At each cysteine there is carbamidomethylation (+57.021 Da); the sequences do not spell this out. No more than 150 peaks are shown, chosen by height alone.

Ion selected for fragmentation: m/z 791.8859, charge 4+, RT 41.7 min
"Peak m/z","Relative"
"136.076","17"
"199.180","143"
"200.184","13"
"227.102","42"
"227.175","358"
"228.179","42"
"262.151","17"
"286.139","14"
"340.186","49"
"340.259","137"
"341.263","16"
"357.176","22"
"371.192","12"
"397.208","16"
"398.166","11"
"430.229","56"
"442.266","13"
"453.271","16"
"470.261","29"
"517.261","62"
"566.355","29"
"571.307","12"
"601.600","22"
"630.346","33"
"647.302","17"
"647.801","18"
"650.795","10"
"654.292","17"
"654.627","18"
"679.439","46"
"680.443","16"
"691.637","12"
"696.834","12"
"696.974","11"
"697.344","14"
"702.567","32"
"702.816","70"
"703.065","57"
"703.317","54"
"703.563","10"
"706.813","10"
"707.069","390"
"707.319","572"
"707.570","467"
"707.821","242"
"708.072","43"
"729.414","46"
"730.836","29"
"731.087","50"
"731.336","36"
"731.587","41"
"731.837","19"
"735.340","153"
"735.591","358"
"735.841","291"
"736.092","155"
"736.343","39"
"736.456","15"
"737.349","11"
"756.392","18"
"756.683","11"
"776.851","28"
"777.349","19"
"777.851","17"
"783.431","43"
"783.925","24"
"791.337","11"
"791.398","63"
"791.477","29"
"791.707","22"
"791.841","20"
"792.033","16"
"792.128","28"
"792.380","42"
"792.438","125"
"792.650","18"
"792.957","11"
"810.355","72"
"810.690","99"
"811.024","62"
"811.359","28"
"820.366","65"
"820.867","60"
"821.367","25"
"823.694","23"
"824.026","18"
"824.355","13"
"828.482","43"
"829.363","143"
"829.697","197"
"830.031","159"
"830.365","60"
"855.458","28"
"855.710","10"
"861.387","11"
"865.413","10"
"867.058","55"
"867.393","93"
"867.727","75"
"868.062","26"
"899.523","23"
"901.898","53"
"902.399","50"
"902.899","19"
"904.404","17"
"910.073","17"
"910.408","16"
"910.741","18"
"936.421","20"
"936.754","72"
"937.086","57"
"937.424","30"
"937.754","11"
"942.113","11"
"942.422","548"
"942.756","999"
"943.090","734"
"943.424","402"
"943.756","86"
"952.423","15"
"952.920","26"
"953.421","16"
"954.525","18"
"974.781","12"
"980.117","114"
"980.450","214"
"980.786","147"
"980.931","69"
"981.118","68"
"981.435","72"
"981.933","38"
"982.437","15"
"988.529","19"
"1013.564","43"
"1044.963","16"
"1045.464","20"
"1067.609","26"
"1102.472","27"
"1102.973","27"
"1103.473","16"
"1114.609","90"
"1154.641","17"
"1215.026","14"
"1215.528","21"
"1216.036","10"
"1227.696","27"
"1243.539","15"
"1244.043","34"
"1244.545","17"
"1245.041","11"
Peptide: LILPEIGPQDQGTYSCVATHSSHGPQESR
Probability: 99%
Runners-up: nothing close
Calculated monoisotopic mass: 3163.4993 Da; Mass error: +4.8 ppm; Matched intensity: 81%; Observed mass: 3163.514 Da; Residues the ladder does not order: P8-Q9, A18-E27, S28-R29
Peak annotations: 262.151 is y2, 647.302 is y12²⁺, 696.834 is y13²⁺, 776.851 is y14²⁺, 820.366 is y15²⁺, 901.898 is y16²⁺, 601.600 is y16³⁺, 952.423 is y17²⁺, 980.931 is y18²⁺, 654.292 is y18³⁺, 1044.963 is y19²⁺, 696.974 is y19³⁺, 1102.472 is y20²⁺, 1215.026 is y22²⁺, 810.355 is y22³⁺, 1243.539 is y23²⁺, 829.363 is y23³⁺, 867.058 is y24³⁺, 910.073 is y25³⁺, 942.422 is y26³⁺, 707.069 is y26⁴⁺, 980.117 is y27³⁺, 735.340 is y27⁴⁺, 227.175 is b2, 340.259 is b3, 566.355 is b5, 679.439 is b6, 736.456 is b7, 199.180 is a2, 340.186 is int LPE, 397.208 is int PEIG, 398.166 is int GPQD, 453.271 is int ILPE, 136.076 is imm(Y), 200.184 is a2 iso1, 228.179 is b2 iso1, 341.263 is b3 iso1, 647.801 is y12²⁺ iso1, 654.627 is y18³⁺ iso1, 680.443 is b6 iso1, 707.319 is y26⁴⁺ iso1, 707.570 is y26⁴⁺ iso2, 707.821 is y26⁴⁺ iso3, 735.591 is y27⁴⁺ iso1, 735.841 is y27⁴⁺ iso2, 736.092 is y27⁴⁺ iso3, 777.349 is y14²⁺ iso1, 777.851 is y14²⁺ iso2, 810.690 is y22³⁺ iso1, 811.024 is y22³⁺ iso2, 811.359 is y22³⁺ iso3, 820.867 is y15²⁺ iso1, 821.367 is y15²⁺ iso2, 829.697 is y23³⁺ iso1, 830.031 is y23³⁺ iso2, 830.365 is y23³⁺ iso3, 867.393 is y24³⁺ iso1, 867.727 is y24³⁺ iso2, 868.062 is y24³⁺ iso3, 902.399 is y16²⁺ iso1, 902.899 is y16²⁺ iso2, 910.408 is y25³⁺ iso1, 910.741 is y25³⁺ iso2, 942.756 is y26³⁺ iso1, 943.090 is y26³⁺ iso2, 943.424 is y26³⁺ iso3, 952.920 is y17²⁺ iso1, 953.421 is y17²⁺ iso2, 980.450 is y27³⁺ iso1, 980.786 is y27³⁺ iso2, 981.118 is y27³⁺ iso3, 981.435 is y18²⁺ iso1, 981.933 is y18²⁺ iso2, 982.437 is y18²⁺ iso3, 1045.464 is y19²⁺ iso1, 1102.973 is y20²⁺ iso1, 1103.473 is y20²⁺ iso2, 1215.528 is y22²⁺ iso1, 1216.036 is y22²⁺ iso2, 1244.043 is y23²⁺ iso1, 1244.545 is y23²⁺ iso2, 1245.041 is y23²⁺ iso3

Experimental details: Taxon: Homo sapiens. Conditions of this sample: clinical group: histologically normal; time: adult; material: lung; extract: basic reversed-phase peptide fractionation; method: basic reversed-phase fractionation, LTQ Orbitrap Velos; fraction: 14. Ions fragmented via HCD.